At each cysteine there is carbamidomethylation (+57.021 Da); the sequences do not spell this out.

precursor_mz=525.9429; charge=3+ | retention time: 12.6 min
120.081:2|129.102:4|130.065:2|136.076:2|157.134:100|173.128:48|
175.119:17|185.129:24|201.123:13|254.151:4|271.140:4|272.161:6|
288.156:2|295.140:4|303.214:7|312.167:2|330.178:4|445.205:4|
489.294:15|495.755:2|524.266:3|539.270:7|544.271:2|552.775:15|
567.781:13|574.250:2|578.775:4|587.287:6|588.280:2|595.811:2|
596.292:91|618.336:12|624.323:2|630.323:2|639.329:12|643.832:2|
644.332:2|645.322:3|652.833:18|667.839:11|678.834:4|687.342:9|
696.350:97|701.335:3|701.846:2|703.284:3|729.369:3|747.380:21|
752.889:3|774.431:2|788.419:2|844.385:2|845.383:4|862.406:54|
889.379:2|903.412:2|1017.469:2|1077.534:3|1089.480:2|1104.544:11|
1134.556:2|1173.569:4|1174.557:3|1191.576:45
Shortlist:
1) AISISK[+114.0429]DEEWKR (prob. 99%)
Bond coverage: 11 of 11
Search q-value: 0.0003
Precursor neutral mass: 1574.807 Da
Interpreted peaks: 157.134 (a2), 173.128 (int. IS-28), 175.119 (y1), 185.129 (b2), 201.123 (int. IS), 254.151 (b3-18), 272.161 (b3), 288.156 (int. SIS), 303.214 (y2), 312.167 (int. SK[+114.0429]-18), 330.178 (int. SK[+114.0429]), 445.205 (int. SK[+114.0429]D), 489.294 (y3), 544.271 (b9^2), 552.775 (y7^2), 574.250 (int. SK[+114.0429]DE), 587.287 (y8-18^2), 596.292 (y8^2), 618.336 (y4), 643.832 (y9-18^2), 644.332 (y9-18^2+i), 652.833 (y9^2), 687.342 (y10-18^2), 696.350 (y10^2), 729.369 (y5-18), 747.380 (y5), 752.889 (y11^2), 845.383 (y6-17), 862.406 (y6), 1104.544 (y7), 1173.569 (y8-18), 1174.557 (y8-17), 1191.576 (y8)

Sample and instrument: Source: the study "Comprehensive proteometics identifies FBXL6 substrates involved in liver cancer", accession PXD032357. The sample material stems from Mus musculus. Experimental condition: material: liver tissue; health: normal tissue. Digestion: trypsin. For these measurements the instrument was Orbitrap Fusion and fragmentation was done by HCD.